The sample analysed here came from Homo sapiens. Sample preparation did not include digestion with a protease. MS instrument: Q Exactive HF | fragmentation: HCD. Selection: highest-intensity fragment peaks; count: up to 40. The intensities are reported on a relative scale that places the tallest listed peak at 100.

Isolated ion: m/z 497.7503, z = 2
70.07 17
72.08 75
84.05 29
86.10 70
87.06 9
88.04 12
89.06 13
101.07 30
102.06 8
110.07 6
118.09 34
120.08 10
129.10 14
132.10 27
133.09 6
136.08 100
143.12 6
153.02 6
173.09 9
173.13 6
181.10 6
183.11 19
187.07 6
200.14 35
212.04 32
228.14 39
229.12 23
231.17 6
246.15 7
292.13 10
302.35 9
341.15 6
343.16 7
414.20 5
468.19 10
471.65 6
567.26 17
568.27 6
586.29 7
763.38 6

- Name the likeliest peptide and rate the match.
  {"NLDAATYQV": 0.99}

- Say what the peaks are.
  V immonium = 72.08, Q-NH3 immonium = 84.05, L/I immonium = 86.10, a1 = 87.06, D immonium = 88.04, Q immonium = 101.07, y1 = 118.09, Y immonium = 136.08, int. AT = 173.09, int. DA = 187.07, a2 = 200.14, b2 = 228.14, y2-NH3 = 229.12, y2 = 246.15, int. YQ = 292.13, b3 = 343.16, b4 = 414.20, b6-H2O = 568.27, b6 = 586.29

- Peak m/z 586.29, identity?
  The peak at m/z 586.29 is the ion b6, which here means the first 6 residues (NLDAAT), charge 1+.

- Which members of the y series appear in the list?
  y1 and y2.